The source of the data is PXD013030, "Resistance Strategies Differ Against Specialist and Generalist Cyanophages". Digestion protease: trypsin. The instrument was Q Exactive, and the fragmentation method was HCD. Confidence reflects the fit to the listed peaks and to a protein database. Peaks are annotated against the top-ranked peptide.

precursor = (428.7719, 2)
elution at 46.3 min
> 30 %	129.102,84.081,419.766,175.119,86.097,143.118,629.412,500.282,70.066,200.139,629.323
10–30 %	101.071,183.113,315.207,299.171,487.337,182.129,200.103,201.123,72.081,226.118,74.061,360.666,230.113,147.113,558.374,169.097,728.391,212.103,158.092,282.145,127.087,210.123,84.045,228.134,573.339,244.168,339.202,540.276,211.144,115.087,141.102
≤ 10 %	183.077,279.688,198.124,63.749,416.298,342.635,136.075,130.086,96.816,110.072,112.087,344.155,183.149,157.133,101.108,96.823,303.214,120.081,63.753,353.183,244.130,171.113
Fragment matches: 72.081 imm. V, 84.045 imm. Q-NH3, 84.081 imm. K-NH3, 86.097 imm. L/I, 101.071 a1, 101.108 imm. K, 112.087 imm. R-NH3, 143.118 VA-CO internal, 158.092 y1-NH3, 171.113 VA internal, 175.119 y1, 200.139 a2, 210.123 b2-H2O, 228.134 b2, 244.168 y4++, 279.688 y5++, 282.145 b3-NH3, 299.171 b3, 303.214 y2, 315.207 y6++, 353.183 b4-NH3, 416.298 y3, 419.766 prec-H2O++, 487.337 y4, 558.374 y5, 629.412 y6
Call: QVAAALKR - 99%
PTMs: none
Monoisotopic mass: 855.5290 Da
Bonds covered: 6 of 7
Residues whose order the peaks leave open: Q1-V2